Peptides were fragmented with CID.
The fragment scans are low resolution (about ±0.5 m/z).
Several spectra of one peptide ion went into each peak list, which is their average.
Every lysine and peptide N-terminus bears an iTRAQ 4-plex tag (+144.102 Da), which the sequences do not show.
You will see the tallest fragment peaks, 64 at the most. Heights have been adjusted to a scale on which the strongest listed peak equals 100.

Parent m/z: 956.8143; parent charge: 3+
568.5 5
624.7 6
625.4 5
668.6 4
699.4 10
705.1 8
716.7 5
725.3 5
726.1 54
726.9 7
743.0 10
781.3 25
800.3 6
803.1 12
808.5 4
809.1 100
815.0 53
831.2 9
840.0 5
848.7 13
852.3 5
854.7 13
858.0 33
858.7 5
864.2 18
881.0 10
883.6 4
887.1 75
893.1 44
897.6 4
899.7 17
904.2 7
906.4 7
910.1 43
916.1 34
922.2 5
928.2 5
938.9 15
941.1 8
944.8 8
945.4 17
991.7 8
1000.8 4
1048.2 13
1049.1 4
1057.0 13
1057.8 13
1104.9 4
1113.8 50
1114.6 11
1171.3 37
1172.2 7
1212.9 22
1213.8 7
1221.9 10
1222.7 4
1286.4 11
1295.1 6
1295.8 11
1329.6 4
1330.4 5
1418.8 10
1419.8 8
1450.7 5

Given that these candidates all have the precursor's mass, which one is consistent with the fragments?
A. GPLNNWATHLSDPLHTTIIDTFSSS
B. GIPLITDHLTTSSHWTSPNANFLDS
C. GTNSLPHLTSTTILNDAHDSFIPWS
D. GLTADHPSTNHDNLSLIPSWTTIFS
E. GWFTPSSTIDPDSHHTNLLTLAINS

A, that is, GPLNNWATHLSDPLHTTIIDTFSSS. b and y ions matched to peaks: 17 for A, 5 for B, 3 for C, 4 for D and 0 for E.

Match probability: 99%
Fragment ions:
| m/z | ion |
|---|---|
| 726.1 | b12++ |
| 815.0 | b21+++ |
| 1113.8 | b19++ |
| 893.1 | b23+++ |
| 1171.3 | b20++ |
| 781.3 | b20+++ |
| 1212.9 | b21-H2O++ |
| 899.7 | b15++ |
| 1057.0 | b18++ |
| 1048.2 | b18-H2O++ |
| 1221.9 | b21++ |
| 1418.8 | y13+ |
| 743.0 | b19+++ |
| 831.2 | b14++ |
| 1419.8 | y13+ isotope |
| 568.5 | b9++ |
| 1450.7 | b12+ |
| 808.5 | b6-H2O+ |
| 668.6 | b11++ |
| 1000.8 | b17++ |
| 897.6 | b7+ |